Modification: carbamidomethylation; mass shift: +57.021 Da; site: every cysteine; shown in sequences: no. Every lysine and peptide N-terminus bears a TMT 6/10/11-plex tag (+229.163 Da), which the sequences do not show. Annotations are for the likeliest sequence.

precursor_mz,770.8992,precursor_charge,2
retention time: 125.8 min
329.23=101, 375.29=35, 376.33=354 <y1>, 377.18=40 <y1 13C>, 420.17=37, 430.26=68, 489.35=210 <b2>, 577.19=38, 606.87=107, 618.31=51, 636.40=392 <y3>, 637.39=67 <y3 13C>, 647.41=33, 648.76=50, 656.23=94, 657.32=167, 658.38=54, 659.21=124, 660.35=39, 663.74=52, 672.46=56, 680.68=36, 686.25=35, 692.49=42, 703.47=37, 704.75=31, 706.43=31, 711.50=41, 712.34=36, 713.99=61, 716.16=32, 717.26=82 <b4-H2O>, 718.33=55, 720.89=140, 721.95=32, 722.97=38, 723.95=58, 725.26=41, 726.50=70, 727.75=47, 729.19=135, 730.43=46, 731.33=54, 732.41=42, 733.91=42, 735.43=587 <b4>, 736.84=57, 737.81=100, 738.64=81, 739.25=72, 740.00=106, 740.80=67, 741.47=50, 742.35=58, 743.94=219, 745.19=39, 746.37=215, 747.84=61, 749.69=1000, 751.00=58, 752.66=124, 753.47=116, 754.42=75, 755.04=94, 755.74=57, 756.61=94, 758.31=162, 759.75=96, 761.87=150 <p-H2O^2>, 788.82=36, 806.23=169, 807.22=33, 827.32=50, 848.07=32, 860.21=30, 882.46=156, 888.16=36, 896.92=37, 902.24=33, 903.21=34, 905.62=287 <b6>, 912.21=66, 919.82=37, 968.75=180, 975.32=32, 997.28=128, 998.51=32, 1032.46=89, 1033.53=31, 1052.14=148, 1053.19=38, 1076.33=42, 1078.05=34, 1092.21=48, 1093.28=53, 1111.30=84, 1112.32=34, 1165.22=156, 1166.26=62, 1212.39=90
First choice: QMMDP[+15.9949]GYPK (85%)
Share of listed intensity explained: 23%
Organism: Homo sapiens
Observed mass: 1539.784 Da
Residues whose order the peaks leave open: Q1-M2, M3-D4, P5-G6, Y7-P8

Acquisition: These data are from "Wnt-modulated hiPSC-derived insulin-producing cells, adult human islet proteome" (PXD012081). In terms of species, the sample is from Homo sapiens. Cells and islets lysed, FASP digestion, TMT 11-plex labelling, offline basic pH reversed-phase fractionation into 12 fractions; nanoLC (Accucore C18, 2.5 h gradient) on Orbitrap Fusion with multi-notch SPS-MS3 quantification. Recorded for this sample: run type: fraction series; material: hiPSC-derived pancreatic endocrine cells and adult pancreatic islets (mixed in TMT pool); extract: basic pH reversed-phase peptide fraction. The protein sample was treated with trypsin for digestion. Data were collected with CID fragmentation on Orbitrap Fusion. The fragment scans are low resolution (about ±0.5 m/z).